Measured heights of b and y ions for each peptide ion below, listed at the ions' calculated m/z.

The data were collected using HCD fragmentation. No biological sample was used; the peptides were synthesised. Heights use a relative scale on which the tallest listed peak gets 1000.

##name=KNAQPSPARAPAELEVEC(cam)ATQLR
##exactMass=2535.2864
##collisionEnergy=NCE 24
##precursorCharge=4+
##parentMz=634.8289
ProductMz abundance annotation
   175.12        50        y1
   259.16        20      y4++
   288.20       110        y2
   294.68        10      y5++
   313.67        40      b6++
   374.69        90      y6++
   416.26        70        y3
   439.21        40      y7++
   442.24        10        b4
   477.93        20    b14+++
   488.75        60      y8++
   517.31       220        y4
   520.94        60    b15+++
   553.97        70    b16+++
   588.35       220        y5
   595.33        20     b12++
   596.98        30    b17+++
   626.33        30        b6
   659.85       320     b13++
   707.68        20    b20+++
   716.39       310     b14++
   748.38       370        y6
   750.37        40    b21+++
   780.91      1000     b15++
   830.44       350     b16++
   877.42       240        y7
   894.97       200     b17++
   955.99        10     y17++
   974.98        30     b18++
   976.49        80        y8
  1010.50        30     b19++
  1105.53        10        y9

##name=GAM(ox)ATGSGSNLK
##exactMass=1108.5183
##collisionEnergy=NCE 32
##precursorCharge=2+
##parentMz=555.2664
ProductMz abundance annotation
   129.07        80        b2
   147.11       130        y1
   260.20        60        y2
   276.10       600        b3
   347.14       140        b4
   374.24        60        y3
   448.19       100        b5
   461.27        60        y4
   491.24        90     y10++
   518.29       170        y5
   605.33       180        y6
   662.35      1000        y7
   763.39       900        y8
   834.43       800        y9
   981.47        50       y10

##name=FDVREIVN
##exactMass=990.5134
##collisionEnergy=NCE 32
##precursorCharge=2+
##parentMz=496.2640
ProductMz abundance annotation
   133.06       410        y1
   232.13        40        y2
   263.10       150        b2
   324.16       100      b5++
   380.70        50      b6++
   647.31       520        b5
   729.43       120        y6
   760.40      1000        b6
   844.45       100        y7
   859.47       510        b7

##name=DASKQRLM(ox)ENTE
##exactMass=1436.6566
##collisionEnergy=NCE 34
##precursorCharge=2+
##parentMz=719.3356
ProductMz abundance annotation
   148.06       240        y1
   187.07       540        b2
   249.11       670        y2
   274.10       160        b3
   343.68        20      b6++
   363.15       120        y3
   400.22        30      b7++
   402.20        90        b4
   473.74       160      b8++
   492.19       100        y4
   530.26       210        b5
   538.26       390      b9++
   582.79       310      y9++
   595.29      1000     b10++
   626.30       560     y10++
   639.23        80        y5
   645.81       550     b11++
   661.82       480     y11++
   686.36       350        b6
   752.31        20        y6
   799.44       330        b7
   908.41       220        y7
   946.48       300        b8
  1036.47       330        y8
  1075.52       210        b9
  1164.57        90        y9
  1189.56       120       b10
  1251.60        60       y10

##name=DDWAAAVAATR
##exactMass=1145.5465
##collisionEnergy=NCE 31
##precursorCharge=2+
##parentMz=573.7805
ProductMz abundance annotation
   175.12       120        y1
   231.06        70        b2
   276.17        50        y2
   347.20       120        y3
   417.14       330        b3
   418.24       290        y4
   458.75        30      y9++
   488.18       220        b4
   517.31       350        y5
   559.21       110        b5
   588.35       650        y6
   630.25        80        b6
   659.38      1000        y7
   729.32        10        b7
   730.42       700        y8
   916.50        60        y9

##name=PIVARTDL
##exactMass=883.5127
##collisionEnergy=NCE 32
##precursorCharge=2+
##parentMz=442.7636
ProductMz abundance annotation
   132.10        10        y1
   211.14       160        b2
   504.28        20        y4
   575.31       200        y5
   674.38      1000        y6
   787.47       370        y7

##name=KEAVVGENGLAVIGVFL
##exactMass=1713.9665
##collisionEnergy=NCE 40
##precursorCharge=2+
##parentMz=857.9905
ProductMz abundance annotation
   132.10        90        y1
   258.14       100        b2
   279.17      1000        y2
   329.18       110        b3
   414.22        30      b8++
   428.25       260        b4
   442.73       210      b9++
   499.27        80     b10++
   527.32       250        b5
   534.79       170     b11++
   584.34       100        b6
   669.37        60     b14++
   713.38       110        b7
   827.43        70        b8
   884.45       370        b9
   997.53       270       b10
  1068.57       790       b11
  1167.64       340       b12
  1337.74        70       b14